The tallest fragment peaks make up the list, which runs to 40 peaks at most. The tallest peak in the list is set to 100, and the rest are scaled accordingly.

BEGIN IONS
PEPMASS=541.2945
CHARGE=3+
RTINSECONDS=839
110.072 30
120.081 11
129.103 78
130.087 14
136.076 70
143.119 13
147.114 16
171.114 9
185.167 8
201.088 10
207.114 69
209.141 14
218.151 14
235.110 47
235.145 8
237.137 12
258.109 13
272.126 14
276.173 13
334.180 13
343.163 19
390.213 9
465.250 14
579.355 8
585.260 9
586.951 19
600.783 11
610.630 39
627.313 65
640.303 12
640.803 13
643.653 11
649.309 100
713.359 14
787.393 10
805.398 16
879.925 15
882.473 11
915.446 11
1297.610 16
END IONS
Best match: HVEVYTDKAVYVAK (0.90)
Mods: none
Chemical formula: C75H116N18O22
Monoisotopic mass: 1620.8512 Da
Error: +6.5 ppm
Backbone bonds with an ion: 5 of 13
Protein: Thioredoxin reductase (C3Y92_14245, A0A4P6HQA0)
Location: 345-358
Measured neutral mass: 1620.862 Da
Residues the ladder does not order: H1-V2, E3-V4, Y5-A9, V10-V12
Fragment matches: y1 147.11, y2 218.15, y5 579.36, b2 237.14, b4 465.25, y1-H2O 129.10, y1-NH3 130.09, a2 209.14, internal-AVY 334.18, immonium H 110.07, immonium Y 136.08
Probable co-eluting peptide: AEAAIPEPER, charge 2, m/z 541.78; its peaks: b2 201.09, b3 272.13, b4 343.16, y5 627.31, y8 882.47

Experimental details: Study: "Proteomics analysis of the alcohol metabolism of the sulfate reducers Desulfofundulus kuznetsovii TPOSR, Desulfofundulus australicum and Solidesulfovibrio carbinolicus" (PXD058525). Recorded for this sample: material: cells; genotype: wild type; treatment: electron donor: ethanol; dose: 20 mM; medium: sulfate basal medium with cobalt and vitamin B12; time: mid-exponential phase. The proteins had been digested by trypsin. The peptide ions were fragmented by HCD; the mass spectrometer was Orbitrap Exploris 480.